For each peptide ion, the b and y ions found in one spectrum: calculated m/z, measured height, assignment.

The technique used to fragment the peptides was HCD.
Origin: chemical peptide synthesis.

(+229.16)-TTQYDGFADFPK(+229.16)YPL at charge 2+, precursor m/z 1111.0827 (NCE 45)
(229.1547, 30%)[y2] (331.2179, 100%)[b1] (432.2656, 67%)[b2]
(560.3242, 72%)[b3] (723.3875, 17%)[b4] (749.4759, 2%)[y4]
(838.4144, 69%)[b5] (846.5287, 9%)[y5] (895.4359, 37%)[b6]
(993.5970, 3%)[y6] (1042.5043, 12%)[b7] (1113.5414, 5%)[b8]
(1228.5684, 29%)[b9]

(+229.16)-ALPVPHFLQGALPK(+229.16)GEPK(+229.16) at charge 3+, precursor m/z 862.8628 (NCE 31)
(301.2073, 30%)[b1] (376.2757, 50%)[y1] (414.2914, 90%)[b2]
(422.7657, 40%)[b6^2+] (473.3285, 80%)[y2] (496.3000, 20%)[b7^2+]
(552.8420, 30%)[b8^2+] (557.3552, 70%)[y6^2+] (610.4125, 70%)[b4]
(613.8973, 20%)[y7^2+] (616.8713, 20%)[b9^2+] (645.3820, 30%)[b10^2+]
(649.4158, 20%)[y8^2+] (659.3926, 20%)[y4] (677.9266, 20%)[y9^2+]
(680.9006, 60%)[b11^2+] (737.4426, 40%)[b12^2+] (872.0321, 20%)[y12^2+]
(989.0880, 80%)[y14^2+] (1057.6300, 30%)[b16^2+] (1087.1486, 90%)[y16^2+]
(1113.7032, 100%)[y6] (1143.6906, 20%)[y17^2+] (1226.7872, 20%)[y7]
(1354.8458, 20%)[y9] (1473.8779, 20%)[b12]

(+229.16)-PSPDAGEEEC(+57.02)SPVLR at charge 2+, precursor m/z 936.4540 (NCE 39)
(175.1190, 85%)[y1] (288.2030, 13%)[y2] (387.2714, 8%)[y3]
(414.2550, 80%)[b2] (484.3242, 35%)[y4] (571.3562, 15%)[y5]
(626.3347, 100%)[b4] (697.3718, 25%)[b5] (731.3868, 35%)[y6]
(754.3933, 18%)[b6] (860.4294, 26%)[y7] (883.4359, 36%)[b7]
(989.4720, 20%)[y8] (1012.4785, 18%)[b8] (1118.5146, 5%)[y9]
(1141.5211, 16%)[b9] (1175.5361, 15%)[y10] (1246.5732, 83%)[y11]
(1301.5518, 6%)[b10] (1361.6002, 5%)[y12] (1388.5837, 8%)[b11]
(1458.6530, 17%)[y13] (1545.6849, 5%)[y14] (1697.7889, 5%)[b14]